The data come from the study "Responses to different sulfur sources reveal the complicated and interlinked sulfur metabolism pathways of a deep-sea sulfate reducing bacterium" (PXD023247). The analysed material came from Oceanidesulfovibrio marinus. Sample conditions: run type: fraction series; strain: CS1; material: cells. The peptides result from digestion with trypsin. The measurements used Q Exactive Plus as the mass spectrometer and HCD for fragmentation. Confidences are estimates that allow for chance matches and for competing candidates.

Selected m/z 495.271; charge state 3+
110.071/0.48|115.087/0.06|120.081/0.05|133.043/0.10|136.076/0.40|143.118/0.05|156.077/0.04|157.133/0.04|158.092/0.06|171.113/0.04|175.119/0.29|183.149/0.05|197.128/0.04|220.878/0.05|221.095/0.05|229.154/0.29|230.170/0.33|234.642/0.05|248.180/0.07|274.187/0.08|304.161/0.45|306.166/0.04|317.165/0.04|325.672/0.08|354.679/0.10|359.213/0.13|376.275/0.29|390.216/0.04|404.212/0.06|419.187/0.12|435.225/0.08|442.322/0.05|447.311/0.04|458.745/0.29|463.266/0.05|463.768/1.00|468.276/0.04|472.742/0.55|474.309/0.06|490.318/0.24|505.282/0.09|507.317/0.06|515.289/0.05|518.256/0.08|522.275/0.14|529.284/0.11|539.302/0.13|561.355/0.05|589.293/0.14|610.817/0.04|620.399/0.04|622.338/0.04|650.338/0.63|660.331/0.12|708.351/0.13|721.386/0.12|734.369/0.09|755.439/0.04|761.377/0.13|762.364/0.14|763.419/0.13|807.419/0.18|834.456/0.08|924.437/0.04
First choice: [+229.1629]-EYQIAC[+57.0215]NK[+229.1629]
Probability correct: 0.99
Mods: a TMT 6/10/11-plex tag on the N-terminus, carbamidomethylation on C6 and a TMT 6/10/11-plex tag on K8 | Formula: C59[13C]8H108N14[15N]2O19S | Share of listed intensity explained: 29% | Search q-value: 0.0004 | From protein: Histidine kinase-, DNA gyrase B-, and HSP90-like ATPase (E8L03_11390, A0ABX6NH80) | Location: 506-513 | Precursor neutral mass: 1482.791 Da | Order not fixed by the main ion series: none
Fragment annotation: 133.043 imm(C(cam)); 136.076 imm(Y); 230.170 whole tag; 317.165 y3-NH3²⁺; 359.213 b1; 376.275 y1; 490.318 y2; 522.275 b2; 622.338 a3; 650.338 b3; 721.386 y4; 763.419 b4; 834.456 b5
Likely interfering peptide: [+229.1629]-EHPDVHIYTAAVDER, charge 4, m/z 496.01; its peaks: 175.119 y1; 304.161 y2; 419.187 y3; 518.256 y4; 589.293 y5; 660.331 y6; 708.351 b4; 761.377 y7; 807.419 b5; 924.437 y8